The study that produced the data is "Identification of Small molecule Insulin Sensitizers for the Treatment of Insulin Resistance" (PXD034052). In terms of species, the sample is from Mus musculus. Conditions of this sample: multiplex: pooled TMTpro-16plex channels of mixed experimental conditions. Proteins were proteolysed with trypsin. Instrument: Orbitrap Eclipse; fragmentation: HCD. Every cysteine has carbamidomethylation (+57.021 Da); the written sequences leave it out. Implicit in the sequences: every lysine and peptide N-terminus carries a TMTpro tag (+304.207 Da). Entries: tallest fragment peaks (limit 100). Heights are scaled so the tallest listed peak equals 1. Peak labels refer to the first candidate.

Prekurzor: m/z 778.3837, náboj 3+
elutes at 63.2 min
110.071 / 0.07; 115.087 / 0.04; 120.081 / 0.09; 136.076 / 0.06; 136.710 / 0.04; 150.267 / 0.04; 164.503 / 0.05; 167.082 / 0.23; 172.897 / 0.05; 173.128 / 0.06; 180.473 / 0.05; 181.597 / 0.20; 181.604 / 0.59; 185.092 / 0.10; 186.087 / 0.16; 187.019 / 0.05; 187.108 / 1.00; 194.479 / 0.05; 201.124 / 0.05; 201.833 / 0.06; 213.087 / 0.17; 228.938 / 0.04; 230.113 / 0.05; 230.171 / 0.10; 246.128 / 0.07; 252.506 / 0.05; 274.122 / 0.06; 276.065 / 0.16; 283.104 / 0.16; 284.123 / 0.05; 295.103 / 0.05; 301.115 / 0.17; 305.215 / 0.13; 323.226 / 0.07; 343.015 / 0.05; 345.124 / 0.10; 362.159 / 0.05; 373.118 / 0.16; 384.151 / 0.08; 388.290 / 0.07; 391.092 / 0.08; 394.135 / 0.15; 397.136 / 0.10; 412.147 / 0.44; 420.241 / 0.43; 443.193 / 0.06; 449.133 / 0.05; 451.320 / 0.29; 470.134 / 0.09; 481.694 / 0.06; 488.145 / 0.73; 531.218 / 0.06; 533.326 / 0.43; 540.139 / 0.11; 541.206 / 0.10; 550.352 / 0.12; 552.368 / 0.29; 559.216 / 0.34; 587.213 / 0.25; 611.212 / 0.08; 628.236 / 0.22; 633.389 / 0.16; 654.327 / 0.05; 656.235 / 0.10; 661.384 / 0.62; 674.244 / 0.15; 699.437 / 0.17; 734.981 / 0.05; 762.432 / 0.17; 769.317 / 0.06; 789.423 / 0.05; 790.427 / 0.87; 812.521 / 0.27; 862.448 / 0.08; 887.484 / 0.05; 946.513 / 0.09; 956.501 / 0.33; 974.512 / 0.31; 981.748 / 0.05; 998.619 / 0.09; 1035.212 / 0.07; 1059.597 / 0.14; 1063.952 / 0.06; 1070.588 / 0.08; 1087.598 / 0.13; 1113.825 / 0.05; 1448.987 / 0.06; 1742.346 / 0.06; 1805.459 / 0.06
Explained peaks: 187.11 [y2] | 305.22 [whole tag] | 373.12 [int. PDC] | 391.09 [int. DCD] | 420.24 [b1] | 488.15 [int. PDCD] | 533.33 [b2] | 587.21 [int. PDCDV] | 633.39 [a3] | 661.38 [b3] | 674.24 [int. PDCDVS] | 762.43 [a4] | 790.43 [b4] | 887.48 [b5] | 946.51 [a6] | 956.50 [b6-H2O] | 974.51 [b6] | 1059.60 [a7] | 1087.60 [b7]
Assignment: DLQEPSIPDCDVSICLPA
ID confidence: good, 90%
Modified residues: only the fixed ones
Theoretical neutral mass: 2332.1251 Da
Matched intensity: 45%
Bond coverage: 8 of 17
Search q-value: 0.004
Precursor neutral mass: 2332.129 Da
Specificity: one end was not made by the enzyme
Residues the ladder does not order: P8-L16, P17-A18